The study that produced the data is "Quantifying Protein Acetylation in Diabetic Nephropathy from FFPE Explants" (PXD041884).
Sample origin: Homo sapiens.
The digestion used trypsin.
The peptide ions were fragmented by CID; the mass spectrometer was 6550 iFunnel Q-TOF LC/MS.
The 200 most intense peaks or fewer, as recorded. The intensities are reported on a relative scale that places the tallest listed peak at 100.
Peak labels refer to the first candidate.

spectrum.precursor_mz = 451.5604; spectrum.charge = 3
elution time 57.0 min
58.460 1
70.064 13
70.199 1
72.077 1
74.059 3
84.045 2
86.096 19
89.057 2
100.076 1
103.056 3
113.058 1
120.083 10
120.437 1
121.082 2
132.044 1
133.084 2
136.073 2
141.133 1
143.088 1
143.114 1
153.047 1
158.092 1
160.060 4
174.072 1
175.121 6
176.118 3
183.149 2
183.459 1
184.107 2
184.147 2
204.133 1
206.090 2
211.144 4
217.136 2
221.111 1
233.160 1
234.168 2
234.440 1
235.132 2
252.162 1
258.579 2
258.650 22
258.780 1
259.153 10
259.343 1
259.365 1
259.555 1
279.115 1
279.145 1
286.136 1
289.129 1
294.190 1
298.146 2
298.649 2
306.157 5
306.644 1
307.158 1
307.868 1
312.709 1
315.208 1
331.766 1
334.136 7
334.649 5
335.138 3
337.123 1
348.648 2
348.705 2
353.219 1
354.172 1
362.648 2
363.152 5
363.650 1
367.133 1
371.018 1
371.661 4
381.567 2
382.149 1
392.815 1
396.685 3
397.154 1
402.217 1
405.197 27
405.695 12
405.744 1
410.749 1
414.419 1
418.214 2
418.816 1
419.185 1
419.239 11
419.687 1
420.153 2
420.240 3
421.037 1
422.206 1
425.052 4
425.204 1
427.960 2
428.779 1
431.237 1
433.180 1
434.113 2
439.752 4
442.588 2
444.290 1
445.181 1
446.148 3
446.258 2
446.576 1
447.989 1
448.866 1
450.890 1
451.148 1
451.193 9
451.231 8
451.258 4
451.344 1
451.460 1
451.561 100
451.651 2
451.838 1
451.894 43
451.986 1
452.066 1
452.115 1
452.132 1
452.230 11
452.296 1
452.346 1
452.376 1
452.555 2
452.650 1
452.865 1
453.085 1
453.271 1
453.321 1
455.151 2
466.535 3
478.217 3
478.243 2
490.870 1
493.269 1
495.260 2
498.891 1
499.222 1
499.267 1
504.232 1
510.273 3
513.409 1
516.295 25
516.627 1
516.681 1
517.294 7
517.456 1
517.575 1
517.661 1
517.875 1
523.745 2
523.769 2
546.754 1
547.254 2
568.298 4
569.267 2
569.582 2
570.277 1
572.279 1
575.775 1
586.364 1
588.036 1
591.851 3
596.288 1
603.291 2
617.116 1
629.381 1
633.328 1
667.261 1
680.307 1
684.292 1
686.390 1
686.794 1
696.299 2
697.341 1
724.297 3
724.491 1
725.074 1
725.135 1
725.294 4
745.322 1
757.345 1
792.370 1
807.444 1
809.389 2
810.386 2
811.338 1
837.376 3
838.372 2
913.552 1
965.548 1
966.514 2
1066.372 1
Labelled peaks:
| m/z | ion |
|---|---|
| 70.06 | Imm-P |
| 72.08 | Imm-V |
| 86.10 | Imm-L/I |
| 120.08 | Imm-F |
| 158.09 | y1-NH3 |
| 175.12 | y1 |
| 233.16 | a2 |
| 258.65 | y4^2+ |
| 259.15 | y4^2+ 13C |
| 289.13 | y2-NH3 |
| 306.16 | y2 |
| 307.16 | y2 13C |
| 402.22 | y3-NH3 |
| 419.24 | y3 |
| 420.24 | y3 13C |
| 451.56 | precursor^3+ |
| 451.89 | precursor^3+ 13C |
| 499.27 | y4-NH3 |
| 516.30 | y4 |
| 517.29 | y4 13C |
| 546.75 | y10^2+ |
| 547.25 | y10^2+ 13C |
| 603.29 | y11^2+ |
| 629.38 | y5 |
| 667.26 | b6 |
| 686.39 | y6 |
| 696.30 | a7 |
| 724.30 | b7 |
| 837.38 | b8 |
| 838.37 | b8 13C |
Top hit: FLVGPDGIPIMR, carrying a calcium ion in place of two protons (+37.947 Da) at an undetermined site (prob. 90%)
Protein: Glutathione peroxidase 3 (GPX3, P22352) | Protein's organism: Homo sapiens | Observed mass: 1351.659 Da